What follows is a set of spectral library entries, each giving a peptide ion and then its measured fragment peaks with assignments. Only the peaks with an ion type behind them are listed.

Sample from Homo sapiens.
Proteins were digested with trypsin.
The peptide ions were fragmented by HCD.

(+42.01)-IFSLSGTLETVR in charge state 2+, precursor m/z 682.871
120.081|342 immonium F
128.107|819 a1
175.119|104 y1
275.176|654 a2
285.160|68 b2-H2O
303.170|466 b2
372.191|318 b3-H2O
390.199|258 b3
504.281|74 y4
617.365|65 y5
718.421|134 y6
775.433|402 y7
844.466|118 y8-H2O
862.462|720 y8
975.551|295 y9
1044.586|154 y10-H2O
1062.578|999 y10
1209.642|277 y11
Confidence: secure

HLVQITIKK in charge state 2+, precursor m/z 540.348
110.071|571 immonium H
129.102|637 y1-H2O
130.086|120 y1-NH3
147.112|220 y1
187.144|58 int. IT-CO
215.139|14 int. IT
223.155|652 a2
228.133|57 int. VQ
242.148|12 int. QI
242.186|94 int. IK
251.150|975 b2
257.196|69 y2-H2O
275.207|292 y2
325.185|36 int. QIT-H2O
332.207|199 b3-H2O
337.702|66 b6-H2O++
341.217|77 int. LVQ
343.197|14 int. QIT
346.707|46 b6++
350.217|152 b3
388.291|72 y3
442.268|57 int. VQIT
450.280|12 a4
456.280|13 int. QITI
471.819|28 y8++
478.276|168 b4
489.337|106 y4
531.345|156 precursor-H2O++
563.363|49 a5
591.361|192 b5
602.426|66 y5
674.397|268 b6-H2O
692.408|209 b6
712.472|25 y6-H2O
713.452|52 y6-NH3
730.478|179 y6
777.500|41 a7
787.481|233 b7-H2O
805.491|208 b7
811.537|40 y7-H2O
829.548|999 y7
933.591|50 b8
942.630|392 y8
Confidence: secure